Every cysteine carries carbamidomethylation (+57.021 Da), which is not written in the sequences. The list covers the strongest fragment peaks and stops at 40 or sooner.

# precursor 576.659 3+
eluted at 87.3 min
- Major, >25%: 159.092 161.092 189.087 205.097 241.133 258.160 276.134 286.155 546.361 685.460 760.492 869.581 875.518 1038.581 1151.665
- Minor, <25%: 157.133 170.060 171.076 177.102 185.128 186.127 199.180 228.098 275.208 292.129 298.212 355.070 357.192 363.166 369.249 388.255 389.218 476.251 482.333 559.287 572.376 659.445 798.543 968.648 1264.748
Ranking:
- TSGFALIYDTLSALKK	almost certain
Modified residues: none | Chemical formula: C80H130N18O24 | Share of listed intensity explained: 49% | Residues the ladder does not order: T1-S2, G3-A5, S12-L14
Fragment matches: a2 161.092; b2-H2O 171.076; b2 189.087; b3-H2O 228.098; y2 275.208; int GFA 276.134; int SGF 292.129; int ALI 298.212; int SGFA 363.166; int GFAL 389.218; y5 546.361; b6-H2O 559.287; y6 659.445; y7 760.492; y8 875.518; y9 1038.581; y10 1151.665; y11 1264.748

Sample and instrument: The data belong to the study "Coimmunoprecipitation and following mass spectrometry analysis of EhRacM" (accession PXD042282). Organism: Entamoeba histolytica HM-1:IMSS. Proteolysis was carried out with trypsin. The instrument was Orbitrap Fusion Lumos.